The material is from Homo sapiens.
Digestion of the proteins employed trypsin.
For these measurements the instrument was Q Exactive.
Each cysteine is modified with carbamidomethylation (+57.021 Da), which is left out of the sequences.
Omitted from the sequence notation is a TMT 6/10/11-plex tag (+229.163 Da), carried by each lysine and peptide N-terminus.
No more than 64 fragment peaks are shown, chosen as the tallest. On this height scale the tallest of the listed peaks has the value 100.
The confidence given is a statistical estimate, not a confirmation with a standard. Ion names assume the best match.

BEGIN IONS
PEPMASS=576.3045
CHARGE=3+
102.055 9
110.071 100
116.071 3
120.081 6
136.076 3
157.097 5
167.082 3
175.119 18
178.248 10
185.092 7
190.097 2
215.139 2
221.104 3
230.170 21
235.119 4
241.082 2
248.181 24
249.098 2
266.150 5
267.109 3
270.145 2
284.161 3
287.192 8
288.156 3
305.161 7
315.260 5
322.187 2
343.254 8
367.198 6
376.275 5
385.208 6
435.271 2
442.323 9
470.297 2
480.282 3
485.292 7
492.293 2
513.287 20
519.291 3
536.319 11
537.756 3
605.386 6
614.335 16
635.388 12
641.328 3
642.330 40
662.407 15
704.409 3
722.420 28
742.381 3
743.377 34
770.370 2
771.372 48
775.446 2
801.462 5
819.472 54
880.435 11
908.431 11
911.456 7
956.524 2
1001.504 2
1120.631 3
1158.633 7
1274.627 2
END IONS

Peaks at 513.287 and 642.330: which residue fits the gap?
Observed 129.043, residue mass 129.043, matched to glutamate (E).

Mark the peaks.
102.055,immonium E
110.071,immonium H
120.081,immonium F
157.097,int. PS-CO
167.082,int. PS-H2O
175.119,y1
185.092,int. PS
215.139,int. TL
230.170,tag ion
235.119,int. HP
249.098,int. EH-H2O
266.150,int. PSV-H2O
267.109,int. EH
270.145,int. SVT-H2O
284.161,int. PSV
287.192,b1
288.156,int. SVT
305.161,y2-NH3
322.187,y2
385.208,int. PSVT
435.271,y3
485.292,a3
513.287,b3
519.291,y4-NH3
536.319,y4
537.756,b8-H2O²⁺
614.335,a4
635.388,y5
642.330,b4
704.409,y6-H2O
722.420,y6
743.377,a5
771.372,b5
801.462,y7-H2O
819.472,y7
880.435,a6
908.431,b6
956.524,y8
1274.627,b10-H2O

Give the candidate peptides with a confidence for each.
1. GPEEEHPSVTLFR: confident, 99%

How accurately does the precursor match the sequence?
The error is +1.6 ppm relative to the theoretical m/z of 576.3036.